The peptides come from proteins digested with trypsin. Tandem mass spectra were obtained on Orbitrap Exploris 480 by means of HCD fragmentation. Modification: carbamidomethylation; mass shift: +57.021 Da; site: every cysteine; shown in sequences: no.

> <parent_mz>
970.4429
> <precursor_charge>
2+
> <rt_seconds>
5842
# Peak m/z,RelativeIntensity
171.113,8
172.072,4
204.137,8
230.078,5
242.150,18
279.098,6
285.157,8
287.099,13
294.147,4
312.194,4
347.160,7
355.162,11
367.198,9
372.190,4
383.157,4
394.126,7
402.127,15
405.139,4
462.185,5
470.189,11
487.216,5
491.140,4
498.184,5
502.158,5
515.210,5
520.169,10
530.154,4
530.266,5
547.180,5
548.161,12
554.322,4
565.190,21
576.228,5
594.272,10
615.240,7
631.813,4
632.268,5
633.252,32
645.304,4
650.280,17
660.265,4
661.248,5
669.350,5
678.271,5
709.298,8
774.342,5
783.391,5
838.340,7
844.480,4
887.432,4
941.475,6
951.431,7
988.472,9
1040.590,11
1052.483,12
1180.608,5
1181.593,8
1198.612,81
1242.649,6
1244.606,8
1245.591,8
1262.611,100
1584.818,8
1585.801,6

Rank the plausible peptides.
1) YDDNGIPLTLEDNWM(+15.99)K (confidence 99%)

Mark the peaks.
279.098 → b2
285.157 → internal NGI
287.099 → internal DNG
294.147 → y2
312.194 → internal PLT
394.126 → b3
402.127 → internal DDNG
491.140 → b4-NH3
547.180 → b5-H2O
548.161 → b5-NH3
554.322 → internal PLTLE
565.190 → b5
594.272 → y4
631.813 → y10^2
645.304 → y5-CH4SO
650.280 → a6
660.265 → b6-H2O
661.248 → b6-NH3
669.350 → internal PLTLED
678.271 → b6
709.298 → y5
774.342 → y6-CH4SO
838.340 → y6
887.432 → y7-CH4SO
951.431 → y7
988.472 → y8-CH4SO
1052.483 → y8
1198.612 → y10-CH4SO
1244.606 → y10-H2O
1245.591 → y10-NH3
1262.611 → y10

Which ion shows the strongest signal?
m/z 1262.611, ion y10, the last 10 residues (PLTLEDNWMK), charge 1+.

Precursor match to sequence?
The computed m/z is 970.4407; the error is therefore +2.2 ppm.